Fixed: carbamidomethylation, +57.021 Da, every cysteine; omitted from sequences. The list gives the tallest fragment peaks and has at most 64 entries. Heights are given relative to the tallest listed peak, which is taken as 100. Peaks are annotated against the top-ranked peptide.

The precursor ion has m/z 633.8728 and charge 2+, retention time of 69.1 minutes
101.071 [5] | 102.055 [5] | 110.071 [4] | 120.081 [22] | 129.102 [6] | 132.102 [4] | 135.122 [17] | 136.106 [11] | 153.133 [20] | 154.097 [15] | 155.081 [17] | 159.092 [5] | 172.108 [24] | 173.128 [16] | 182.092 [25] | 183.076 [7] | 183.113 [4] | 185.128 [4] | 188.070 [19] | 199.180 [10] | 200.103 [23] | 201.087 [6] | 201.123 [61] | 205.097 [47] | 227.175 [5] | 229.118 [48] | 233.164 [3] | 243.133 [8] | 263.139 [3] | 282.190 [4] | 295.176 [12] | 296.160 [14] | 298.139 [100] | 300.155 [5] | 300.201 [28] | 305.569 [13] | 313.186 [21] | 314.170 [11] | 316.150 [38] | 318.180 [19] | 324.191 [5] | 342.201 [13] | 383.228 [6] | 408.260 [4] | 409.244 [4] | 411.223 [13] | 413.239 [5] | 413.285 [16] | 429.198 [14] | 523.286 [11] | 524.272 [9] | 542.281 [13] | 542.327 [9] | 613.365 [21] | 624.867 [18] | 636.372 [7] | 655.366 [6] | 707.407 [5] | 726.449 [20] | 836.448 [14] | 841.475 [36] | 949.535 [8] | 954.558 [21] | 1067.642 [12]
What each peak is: 153.133 y1, 300.201 y2, 413.285 y3, 542.327 y4, 613.365 y5, 726.449 y6, 841.475 y7, 954.558 y8, 1067.642 y9, 200.103 b2, 313.186 b3, 135.122 y1-H2O, 136.106 y1-NH3, 282.190 y2-H2O, 182.092 b2-H2O, 183.076 b2-NH3, 295.176 b3-H2O, 296.160 b3-NH3, 408.260 b4-H2O, 409.244 b4-NH3, 523.286 b5-H2O, 524.272 b5-NH3, 636.372 b6-H2O, 707.407 b7-H2O, 836.448 b8-H2O, 949.535 b9-H2O, 101.071 a1, 172.108 a2, 624.867 p-H2O++, 185.128 internal-AL, 199.180 internal-LL-CO, 201.087 internal-AE, 201.123 internal-LD-CO, 227.175 internal-LL, 229.118 internal-LD, 243.133 internal-EL, 300.155 internal-DIA, 314.170 internal-IAE, 342.201 internal-LLD, 413.239 internal-ALLD, 429.198 internal-DIAE, 102.055 Imm-E, 120.081 Imm-F
Interpretation: QALLDIAELFK[Label:13C(6)] (almost certain, 99%)
Mods: a heavy SILAC label on K11; Monoisotopic mass: 1265.7327 Da; Precursor error: -1.3 ppm; Cleavages seen: 9 of 10; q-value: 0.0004; Protein: Carnitine O-palmitoyltransferase 1, muscle isoform (Cpt1b, Q924X2); Protein positions: 756-766; Species: Mus musculus

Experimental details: The sample material stems from Mus musculus. Digestion enzyme: trypsin. Spectra were acquired by HCD fragmentation.